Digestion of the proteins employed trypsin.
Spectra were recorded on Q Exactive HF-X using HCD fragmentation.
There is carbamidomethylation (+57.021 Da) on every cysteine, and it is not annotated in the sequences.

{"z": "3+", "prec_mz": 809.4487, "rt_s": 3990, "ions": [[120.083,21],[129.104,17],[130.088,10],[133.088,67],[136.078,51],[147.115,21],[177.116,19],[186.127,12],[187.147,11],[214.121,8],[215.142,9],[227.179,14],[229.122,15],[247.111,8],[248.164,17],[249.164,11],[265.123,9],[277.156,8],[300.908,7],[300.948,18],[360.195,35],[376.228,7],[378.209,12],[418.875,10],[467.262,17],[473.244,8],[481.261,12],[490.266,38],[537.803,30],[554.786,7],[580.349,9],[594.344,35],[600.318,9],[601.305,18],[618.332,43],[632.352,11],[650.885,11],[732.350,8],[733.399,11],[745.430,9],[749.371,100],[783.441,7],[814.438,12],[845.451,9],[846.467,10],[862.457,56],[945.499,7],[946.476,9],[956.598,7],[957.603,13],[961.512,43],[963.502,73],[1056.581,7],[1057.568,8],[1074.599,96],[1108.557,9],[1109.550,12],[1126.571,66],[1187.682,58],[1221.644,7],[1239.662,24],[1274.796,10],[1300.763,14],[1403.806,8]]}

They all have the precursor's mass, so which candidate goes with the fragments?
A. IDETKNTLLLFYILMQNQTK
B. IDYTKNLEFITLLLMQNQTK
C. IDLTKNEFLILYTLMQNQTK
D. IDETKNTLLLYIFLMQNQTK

Answer: C
Matched b and y ion counts: 7 for A, 8 for B, 19 for C and 7 for D.

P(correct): 99%
Fragment ions: 120.08 is immonium F, 129.10 is y1-18, 130.09 is y1-17, 136.08 is immonium Y, 147.12 is y1, 187.15 is LT-28 internal, 215.14 is LT internal, 227.18 is LI internal, 229.12 is b2, 247.11 is YT-18 internal, 248.16 is y2, 249.16 is LY-28 internal, 265.12 is YT internal, 277.16 is LY internal, 360.20 is LYT-18 internal, 376.23 is y3, 378.21 is LYT internal, 473.24 is y4-17, 481.26 is b8(2+), 490.27 is y4, 537.80 is b9(2+), 554.79 is y9-18(2+), 594.34 is b10(2+), 600.32 is y5-18, 601.31 is y5-17, 618.33 is y5, 650.89 is b11(2+), 732.35 is y6-17, 749.37 is y6, 814.44 is b7, 862.46 is y7, 945.50 is y8-18, 946.48 is y8-17, 961.51 is b8, 963.50 is y8, 1056.58 is b9-18, 1057.57 is b9-17, 1074.60 is b9, 1108.56 is y9-18, 1109.55 is y9-17, 1126.57 is y9, 1187.68 is b10, 1221.64 is y10-18, 1239.66 is y10, 1300.76 is b11